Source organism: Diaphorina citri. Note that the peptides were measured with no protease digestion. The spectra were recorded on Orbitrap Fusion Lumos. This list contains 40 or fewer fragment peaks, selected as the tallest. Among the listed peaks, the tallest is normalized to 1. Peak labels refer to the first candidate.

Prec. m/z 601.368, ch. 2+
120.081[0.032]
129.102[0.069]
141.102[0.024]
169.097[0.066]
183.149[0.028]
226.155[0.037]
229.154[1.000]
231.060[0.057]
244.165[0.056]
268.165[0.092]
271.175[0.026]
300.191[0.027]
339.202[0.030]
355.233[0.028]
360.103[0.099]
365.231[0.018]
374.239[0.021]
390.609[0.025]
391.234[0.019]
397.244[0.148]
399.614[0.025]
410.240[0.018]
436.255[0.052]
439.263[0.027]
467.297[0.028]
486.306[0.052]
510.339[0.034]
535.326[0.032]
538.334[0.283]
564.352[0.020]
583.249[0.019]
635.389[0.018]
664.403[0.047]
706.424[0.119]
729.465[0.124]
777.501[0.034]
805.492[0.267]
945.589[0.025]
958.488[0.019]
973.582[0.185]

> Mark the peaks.
AP-CO internal = 141.102, AP internal = 169.097, y2 = 229.154, PAV internal = 268.165, b3 = 271.175, y3 = 300.191, APAV internal = 339.202, y4 = 397.244, PAVPA internal = 436.255, b5 = 439.263, a6 = 510.339, PAVPAV internal = 535.326, b6 = 538.334, b7 = 635.389, y7 = 664.403, b8 = 706.424, a9 = 777.501, b9 = 805.492, a11 = 945.589, b11 = 973.582

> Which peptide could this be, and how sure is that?
#1 KAAPAVPAVPAPI (99%)

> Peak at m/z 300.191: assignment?
The ion y3 gives the peak at m/z 300.191; it corresponds to the last 3 residues (API), charge 1+.

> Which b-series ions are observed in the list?
b3, b5, b6, b7, b8, b9 and b11.

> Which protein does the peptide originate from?
Chemosensory protein 7 (CSP7, A0A7T3UZC3), residues 208 to 220; number of other genes with the same peptide: 1.

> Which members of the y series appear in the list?
y2, y3, y4 and y7.